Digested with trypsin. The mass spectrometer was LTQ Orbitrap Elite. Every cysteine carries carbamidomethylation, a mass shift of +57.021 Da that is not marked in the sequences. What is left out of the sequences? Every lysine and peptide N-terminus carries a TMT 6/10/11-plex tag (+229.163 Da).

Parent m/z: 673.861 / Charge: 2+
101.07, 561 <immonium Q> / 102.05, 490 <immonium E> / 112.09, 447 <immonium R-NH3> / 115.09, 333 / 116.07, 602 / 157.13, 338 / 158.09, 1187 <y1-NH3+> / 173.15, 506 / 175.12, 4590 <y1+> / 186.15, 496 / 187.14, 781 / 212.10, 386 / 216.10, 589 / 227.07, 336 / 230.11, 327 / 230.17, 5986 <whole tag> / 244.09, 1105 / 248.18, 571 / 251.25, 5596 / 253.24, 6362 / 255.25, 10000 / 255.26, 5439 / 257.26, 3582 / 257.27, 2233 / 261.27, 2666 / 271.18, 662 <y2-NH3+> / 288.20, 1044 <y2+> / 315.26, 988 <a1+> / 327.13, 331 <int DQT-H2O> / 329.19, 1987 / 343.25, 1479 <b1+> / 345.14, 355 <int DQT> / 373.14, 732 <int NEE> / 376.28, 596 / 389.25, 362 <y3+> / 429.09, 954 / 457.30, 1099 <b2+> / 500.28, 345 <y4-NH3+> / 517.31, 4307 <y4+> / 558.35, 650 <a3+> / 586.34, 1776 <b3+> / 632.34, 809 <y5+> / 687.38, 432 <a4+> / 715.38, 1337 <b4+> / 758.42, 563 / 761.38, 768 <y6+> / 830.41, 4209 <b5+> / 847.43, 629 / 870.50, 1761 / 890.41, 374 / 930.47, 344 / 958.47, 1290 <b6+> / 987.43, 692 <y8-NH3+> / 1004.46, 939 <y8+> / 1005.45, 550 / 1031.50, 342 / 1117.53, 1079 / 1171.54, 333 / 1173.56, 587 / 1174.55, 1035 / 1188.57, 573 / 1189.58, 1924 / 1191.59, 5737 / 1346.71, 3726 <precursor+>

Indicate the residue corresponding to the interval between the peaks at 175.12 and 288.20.
Observed difference: 113.08. Matching residue: leucine or isoleucine (L/I). Residue mass: 113.08.

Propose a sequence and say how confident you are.
#1 LNEEDQTLR | 0.99

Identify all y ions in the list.
y1, y2, y3, y4, y5, y6 and y8.